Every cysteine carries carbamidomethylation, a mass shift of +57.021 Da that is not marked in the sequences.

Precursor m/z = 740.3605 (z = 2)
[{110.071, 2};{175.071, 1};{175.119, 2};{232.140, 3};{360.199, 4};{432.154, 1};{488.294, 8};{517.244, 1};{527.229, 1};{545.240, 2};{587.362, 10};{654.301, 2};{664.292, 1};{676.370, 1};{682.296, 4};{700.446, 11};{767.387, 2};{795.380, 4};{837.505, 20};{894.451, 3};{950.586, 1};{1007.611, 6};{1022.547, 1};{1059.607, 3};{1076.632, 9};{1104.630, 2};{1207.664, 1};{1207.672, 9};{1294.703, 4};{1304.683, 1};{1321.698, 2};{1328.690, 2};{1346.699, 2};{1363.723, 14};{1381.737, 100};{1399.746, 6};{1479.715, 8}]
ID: SSMS(+79.97)GLHLVKQGR
Probability: 98%
PTMs: phosphorylation on S4
Theoretical neutral mass: 1478.7065 Da
Precursor mass error: -0.0 ppm
Matched intensity: 45%
Bonds covered: 10 of 12
From protein: Acetyl-CoA carboxylase 1 (ACACA, Q13085)
Residues: 77-89
Species: Homo sapiens
Precursor neutral mass: 1478.706 Da
Order not fixed by the main ion series: M3-S4
Peak assignments:
837.51	y7
700.45	y6
587.36	y5
1207.67	y11-H3PO4
1076.63	y10-H3PO4
488.29	y4
1479.72	precursor
1007.61	y9
360.20	y3
1294.70	y12-H3PO4
795.38	b8-H3PO4
682.30	b7-H3PO4
894.45	b9-H3PO4
232.14	y2
545.24	b6-H3PO4
175.12	y1
110.07	immonium H
950.59	y8
1022.55	b10-H3PO4
432.15	b5-H3PO4
175.07	b2

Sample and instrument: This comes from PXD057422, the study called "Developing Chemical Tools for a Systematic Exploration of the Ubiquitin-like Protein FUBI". The sample was sourced from Homo sapiens. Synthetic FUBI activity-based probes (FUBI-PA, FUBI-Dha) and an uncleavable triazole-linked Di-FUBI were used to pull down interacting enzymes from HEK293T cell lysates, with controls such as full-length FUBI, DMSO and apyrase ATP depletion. The sample: strain: HEK293T; material: cell lysate pulldown; extract: neutravidin affinity pulldown. Digestion: trypsin. Spectra were acquired on Orbitrap Exploris 480. The software merged each recognised isotope cluster into one peak at charge 1.